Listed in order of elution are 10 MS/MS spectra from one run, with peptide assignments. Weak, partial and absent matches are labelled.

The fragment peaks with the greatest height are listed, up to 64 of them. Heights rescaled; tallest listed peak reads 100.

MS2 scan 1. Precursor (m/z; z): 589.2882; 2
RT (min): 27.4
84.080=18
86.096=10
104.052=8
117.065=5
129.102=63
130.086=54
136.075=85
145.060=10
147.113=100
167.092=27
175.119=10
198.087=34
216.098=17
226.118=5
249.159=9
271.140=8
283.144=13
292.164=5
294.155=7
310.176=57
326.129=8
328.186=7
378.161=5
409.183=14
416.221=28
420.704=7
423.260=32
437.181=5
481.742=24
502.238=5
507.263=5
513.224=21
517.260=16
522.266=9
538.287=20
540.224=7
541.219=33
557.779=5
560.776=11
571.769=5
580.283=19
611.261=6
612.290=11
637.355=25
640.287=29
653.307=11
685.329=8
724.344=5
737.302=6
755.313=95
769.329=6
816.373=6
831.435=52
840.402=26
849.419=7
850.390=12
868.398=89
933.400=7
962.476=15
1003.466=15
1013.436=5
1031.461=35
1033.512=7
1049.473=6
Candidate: GSAMH(cam)VDLYK [moderate]
Observed mass: 1176.562 Da
Peak annotations:
- 84.080: imm K-NH3
- 86.096: imm L/I
- 104.052: imm M
- 117.065: a(2)
- 129.102: y(1)-H2O
- 130.086: y(1)-NH3
- 136.075: imm Y
- 145.060: b(2)
- 147.113: y(1)
- 198.087: b(3)-H2O
- 216.098: b(3)
- 292.164: y(2)-H2O
- 294.155: H(cam)V internal
- 310.176: y(2)
- 326.129: MH(cam) internal
- 328.186: VDL internal
- 378.161: b(7)++
- 409.183: H(cam)VD internal
- 416.221: y(6)++
- 423.260: y(3)
- 481.742: y(7)++
- 513.224: a(5)
- 517.260: y(8)++
- 522.266: H(cam)VDL internal
- 538.287: y(4)
- 540.224: MH(cam)VD internal
- 541.219: b(5)
- 560.776: y(9)++
- 580.283: p-H2O++
- 612.290: a(6)
- 637.355: y(5)
- 640.287: b(6)
- 737.302: b(7)-H2O
- 755.313: b(7)
- 831.435: y(6)
- 840.402: a(8)
- 850.390: b(8)-H2O
- 868.398: b(8)
- 962.476: y(7)
- 1003.466: a(9)
- 1031.461: b(9)
- 1033.512: y(8)

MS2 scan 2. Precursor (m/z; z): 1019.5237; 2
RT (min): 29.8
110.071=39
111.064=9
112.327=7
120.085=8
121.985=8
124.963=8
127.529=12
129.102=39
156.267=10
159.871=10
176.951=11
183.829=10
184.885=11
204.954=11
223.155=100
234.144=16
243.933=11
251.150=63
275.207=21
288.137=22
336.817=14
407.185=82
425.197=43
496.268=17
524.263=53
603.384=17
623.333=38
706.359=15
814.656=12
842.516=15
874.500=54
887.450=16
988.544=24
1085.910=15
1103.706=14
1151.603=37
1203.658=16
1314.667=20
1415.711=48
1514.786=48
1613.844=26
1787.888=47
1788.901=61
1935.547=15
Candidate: not identified
Observed mass: 2037.033 Da

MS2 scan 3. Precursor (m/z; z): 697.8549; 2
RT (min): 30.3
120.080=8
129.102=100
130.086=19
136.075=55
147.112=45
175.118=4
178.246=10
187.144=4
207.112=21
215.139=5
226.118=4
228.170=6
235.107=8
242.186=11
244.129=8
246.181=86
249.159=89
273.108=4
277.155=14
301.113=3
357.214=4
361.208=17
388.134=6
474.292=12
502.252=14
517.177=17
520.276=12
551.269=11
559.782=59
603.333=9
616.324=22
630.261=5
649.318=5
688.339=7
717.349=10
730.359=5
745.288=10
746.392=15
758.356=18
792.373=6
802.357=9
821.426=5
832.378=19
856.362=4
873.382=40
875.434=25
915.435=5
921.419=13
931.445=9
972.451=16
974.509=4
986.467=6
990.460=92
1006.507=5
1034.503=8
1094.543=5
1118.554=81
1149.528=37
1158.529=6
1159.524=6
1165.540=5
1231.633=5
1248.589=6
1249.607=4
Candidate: YLKDEE(me)EIDVK [strong]
Calculated monoisotopic mass: 1393.6977 Da | Share of listed intensity explained: 78% | Observed mass: 1393.695 Da
Peak annotations:
- 129.102: y(1)-H2O
- 130.086: y(1)-NH3
- 136.075: imm Y
- 147.112: y(1)
- 228.170: y(2)-H2O
- 242.186: LK internal
- 244.129: KD internal
- 246.181: y(2)
- 249.159: a(2)
- 273.108: EE(me) internal
- 277.155: b(2)
- 357.214: LKD internal
- 361.208: y(3)
- 388.134: DEE(me) internal
- 474.292: y(4)
- 517.177: DEE(me)E internal
- 520.276: b(4)
- 551.269: y(9)-NH3++
- 559.782: y(9)++
- 603.333: y(5)
- 616.324: y(10)++
- 649.318: b(5)
- 746.392: y(6)
- 792.373: b(6)
- 875.434: y(7)
- 921.419: b(7)
- 972.451: y(8)-H2O
- 990.460: y(8)
- 1006.507: a(8)
- 1034.503: b(8)
- 1118.554: y(9)
- 1149.528: b(9)
- 1231.633: y(10)
- 1248.589: b(10)

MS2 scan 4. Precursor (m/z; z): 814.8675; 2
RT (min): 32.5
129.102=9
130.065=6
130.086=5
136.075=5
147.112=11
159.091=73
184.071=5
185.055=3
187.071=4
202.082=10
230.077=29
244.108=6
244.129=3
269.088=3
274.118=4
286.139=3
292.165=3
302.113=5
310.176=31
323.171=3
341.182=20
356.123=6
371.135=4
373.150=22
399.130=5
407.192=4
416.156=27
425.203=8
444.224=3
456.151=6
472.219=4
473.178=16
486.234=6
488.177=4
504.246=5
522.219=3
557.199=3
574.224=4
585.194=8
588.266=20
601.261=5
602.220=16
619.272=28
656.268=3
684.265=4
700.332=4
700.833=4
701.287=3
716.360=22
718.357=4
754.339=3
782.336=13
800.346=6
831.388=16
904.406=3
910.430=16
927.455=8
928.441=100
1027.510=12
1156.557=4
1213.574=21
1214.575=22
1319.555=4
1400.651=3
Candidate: NDWGEVPN(deam)KYDYK [very strong]
Calculated monoisotopic mass: 1627.7155 Da | Share of listed intensity explained: 89% | Observed mass: 1627.720 Da
Peak annotations:
- 129.102: y(1)-H2O
- 130.086: y(1)-NH3
- 136.075: imm Y
- 147.112: y(1)
- 159.091: imm W
- 187.071: GE internal
- 202.082: a(2)
- 230.077: b(2)
- 244.108: WG internal
- 244.129: N(deam)K internal
- 274.118: DW-CO internal
- 286.139: GEV internal
- 292.165: y(2)-H2O
- 302.113: DW internal
- 310.176: y(2)
- 341.182: PN(deam)K internal
- 373.150: WGE internal
- 399.130: b(3)-NH3
- 407.192: y(3)-H2O
- 416.156: b(3)
- 425.203: y(3)
- 456.151: b(4)-NH3
- 472.219: WGEV internal
- 473.178: b(4)
- 488.177: DWGE internal
- 504.246: PN(deam)KY internal
- 522.219: N(deam)KYD internal
- 574.224: a(5)
- 585.194: b(5)-NH3
- 588.266: y(4)
- 602.220: b(5)
- 619.272: PN(deam)KYD internal
- 684.265: b(6)-NH3
- 700.332: y(11)++
- 700.833: y(11)++ isotope
- 701.287: b(6)
- 716.360: y(5)
- 782.336: PN(deam)KYDY internal
- 831.388: y(6)
- 910.430: y(7)-H2O
- 928.441: y(7)
- 1027.510: y(8)
- 1156.557: y(9)
- 1213.574: y(10)
- 1214.575: y(10) isotope
- 1319.555: b(11)

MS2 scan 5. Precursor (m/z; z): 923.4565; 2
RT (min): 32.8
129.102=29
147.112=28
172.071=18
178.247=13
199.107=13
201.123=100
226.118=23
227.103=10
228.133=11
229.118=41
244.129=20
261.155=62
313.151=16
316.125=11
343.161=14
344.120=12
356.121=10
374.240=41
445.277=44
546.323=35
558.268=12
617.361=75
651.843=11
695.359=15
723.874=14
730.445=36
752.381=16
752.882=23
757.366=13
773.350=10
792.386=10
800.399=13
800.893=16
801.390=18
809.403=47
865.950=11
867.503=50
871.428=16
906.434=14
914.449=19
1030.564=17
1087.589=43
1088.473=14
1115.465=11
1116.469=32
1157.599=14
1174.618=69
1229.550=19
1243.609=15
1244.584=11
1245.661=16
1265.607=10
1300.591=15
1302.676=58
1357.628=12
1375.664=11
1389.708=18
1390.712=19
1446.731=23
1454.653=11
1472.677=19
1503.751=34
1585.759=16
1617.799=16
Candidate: no confident match
Observed mass: 1844.898 Da

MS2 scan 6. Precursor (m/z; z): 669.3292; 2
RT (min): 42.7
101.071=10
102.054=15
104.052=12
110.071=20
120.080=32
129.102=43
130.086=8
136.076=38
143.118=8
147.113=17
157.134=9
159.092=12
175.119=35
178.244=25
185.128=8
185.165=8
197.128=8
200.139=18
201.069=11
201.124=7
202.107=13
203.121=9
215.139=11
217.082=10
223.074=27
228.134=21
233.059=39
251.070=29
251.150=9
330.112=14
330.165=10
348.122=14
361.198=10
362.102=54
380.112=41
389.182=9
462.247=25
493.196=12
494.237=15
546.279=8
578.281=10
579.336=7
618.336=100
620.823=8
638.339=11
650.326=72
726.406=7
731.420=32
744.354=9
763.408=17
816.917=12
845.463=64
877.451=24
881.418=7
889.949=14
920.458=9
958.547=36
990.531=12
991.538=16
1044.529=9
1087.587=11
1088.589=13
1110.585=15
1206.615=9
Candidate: M(diox)SELNIGVTWR [moderate]
Observed mass: 1336.644 Da
Peak annotations:
- 102.054: imm E
- 104.052: imm M
- 159.092: imm W
- 175.119: y(1)
- 200.139: LN-CO internal
- 201.124: VT internal
- 217.082: SE internal
- 223.074: a(2)
- 228.134: LN internal
- 233.059: b(2)-H2O
- 251.070: b(2)
- 330.165: SEL internal
- 361.198: y(2)
- 362.102: b(3)-H2O
- 380.112: b(3)
- 462.247: y(3)
- 493.196: b(4)
- 618.336: y(5)
- 731.420: y(6)
- 845.463: y(7)
- 958.547: y(8)
- 1087.587: y(9)
- 1088.589: y(9) isotope

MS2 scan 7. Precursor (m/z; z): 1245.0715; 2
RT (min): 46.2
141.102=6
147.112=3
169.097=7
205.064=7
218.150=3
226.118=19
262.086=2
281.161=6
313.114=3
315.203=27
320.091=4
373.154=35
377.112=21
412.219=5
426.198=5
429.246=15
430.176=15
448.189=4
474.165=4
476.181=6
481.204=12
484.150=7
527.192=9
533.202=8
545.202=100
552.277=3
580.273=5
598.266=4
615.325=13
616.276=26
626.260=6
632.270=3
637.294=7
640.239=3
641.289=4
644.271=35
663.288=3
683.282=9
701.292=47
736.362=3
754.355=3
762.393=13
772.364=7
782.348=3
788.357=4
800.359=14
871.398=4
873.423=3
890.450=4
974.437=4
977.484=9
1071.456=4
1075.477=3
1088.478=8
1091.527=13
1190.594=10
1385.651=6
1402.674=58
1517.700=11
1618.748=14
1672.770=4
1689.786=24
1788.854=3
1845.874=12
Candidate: (+26)-AAGM(ox)GDVGVATDPDVNSQFWNPAK [strong]
Calculated monoisotopic mass: 2488.1329 Da | Share of listed intensity explained: 89% | Observed mass: 2488.128 Da
Peak annotations:
- 141.102: a(2)
- 147.112: y(1)
- 169.097: b(2)
- 205.064: GM(ox) internal
- 218.150: y(2)
- 226.118: b(3)
- 262.086: GM(ox)G internal
- 315.203: y(3)
- 320.091: M(ox)GD internal
- 373.154: b(4)
- 377.112: GM(ox)GD internal
- 412.219: y(4)-NH3
- 426.198: PDVN internal
- 429.246: y(4)
- 430.176: b(5)
- 481.204: b(6)-CH4SO
- 527.192: b(6)-H2O
- 545.202: b(6)
- 580.273: b(7)-CH4SO
- 615.325: y(5)
- 616.276: a(7)
- 626.260: b(7)-H2O
- 637.294: b(8)-CH4SO
- 641.289: PDVNSQ internal
- 644.271: b(7)
- 683.282: b(8)-H2O
- 701.292: b(8)
- 736.362: b(9)-CH4SO
- 762.393: y(6)
- 772.364: a(9)
- 782.348: b(9)-H2O
- 800.359: b(9)
- 871.398: b(10)
- 873.423: y(7)-NH3
- 890.450: y(7)
- 977.484: y(8)
- 1091.527: y(9)
- 1190.594: y(10)
- 1385.651: y(12)-NH3
- 1402.674: y(12)
- 1517.700: y(13)
- 1618.748: y(14)
- 1672.770: y(15)-NH3
- 1689.786: y(15)
- 1788.854: y(16)
- 1845.874: y(17)

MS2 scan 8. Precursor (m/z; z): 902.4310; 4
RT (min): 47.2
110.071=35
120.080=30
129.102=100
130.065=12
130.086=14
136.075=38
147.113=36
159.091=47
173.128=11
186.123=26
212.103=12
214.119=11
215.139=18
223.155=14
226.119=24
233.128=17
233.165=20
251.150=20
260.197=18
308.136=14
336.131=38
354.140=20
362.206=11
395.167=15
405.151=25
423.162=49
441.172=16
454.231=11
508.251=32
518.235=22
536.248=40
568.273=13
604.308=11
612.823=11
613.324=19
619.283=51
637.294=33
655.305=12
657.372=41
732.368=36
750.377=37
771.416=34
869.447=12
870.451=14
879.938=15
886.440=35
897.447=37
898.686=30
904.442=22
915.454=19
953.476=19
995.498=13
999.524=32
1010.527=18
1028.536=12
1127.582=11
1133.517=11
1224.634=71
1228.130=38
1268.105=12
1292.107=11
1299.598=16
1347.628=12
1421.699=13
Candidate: unknown
Observed mass: 3605.695 Da

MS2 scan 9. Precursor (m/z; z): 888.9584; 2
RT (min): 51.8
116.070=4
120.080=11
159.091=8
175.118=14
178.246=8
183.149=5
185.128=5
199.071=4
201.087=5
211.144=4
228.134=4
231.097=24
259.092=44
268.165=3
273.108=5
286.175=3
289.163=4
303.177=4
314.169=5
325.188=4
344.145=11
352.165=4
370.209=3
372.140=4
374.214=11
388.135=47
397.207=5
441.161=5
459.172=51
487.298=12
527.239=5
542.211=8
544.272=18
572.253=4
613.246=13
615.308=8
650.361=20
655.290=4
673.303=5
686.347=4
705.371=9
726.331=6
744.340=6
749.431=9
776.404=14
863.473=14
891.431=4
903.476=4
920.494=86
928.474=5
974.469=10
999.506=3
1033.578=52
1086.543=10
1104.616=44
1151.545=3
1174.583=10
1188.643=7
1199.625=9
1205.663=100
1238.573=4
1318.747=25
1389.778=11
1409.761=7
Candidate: none found
Observed mass: 1775.902 Da

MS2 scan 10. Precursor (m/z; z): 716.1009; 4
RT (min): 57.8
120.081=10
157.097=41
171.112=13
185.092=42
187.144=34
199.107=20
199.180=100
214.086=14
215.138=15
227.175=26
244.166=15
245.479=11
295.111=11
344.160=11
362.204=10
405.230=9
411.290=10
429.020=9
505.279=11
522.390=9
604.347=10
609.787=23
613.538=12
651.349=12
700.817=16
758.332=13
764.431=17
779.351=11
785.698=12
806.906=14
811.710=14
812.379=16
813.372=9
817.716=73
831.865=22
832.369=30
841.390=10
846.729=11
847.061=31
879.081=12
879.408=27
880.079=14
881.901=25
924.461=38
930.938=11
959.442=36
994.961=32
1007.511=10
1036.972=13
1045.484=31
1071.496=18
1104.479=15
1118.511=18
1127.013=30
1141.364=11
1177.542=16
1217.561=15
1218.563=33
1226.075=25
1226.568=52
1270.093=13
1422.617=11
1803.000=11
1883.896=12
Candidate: unknown
Observed mass: 2860.374 Da

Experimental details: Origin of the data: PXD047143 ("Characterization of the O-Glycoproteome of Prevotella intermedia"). The sample material stems from Prevotella intermedia ATCC 25611 = DSM 20706. Conditions of this sample: strain: ATCC 25611. Proteins were subjected to digestion with trypsin. Mass spectrometer: Orbitrap Fusion Lumos.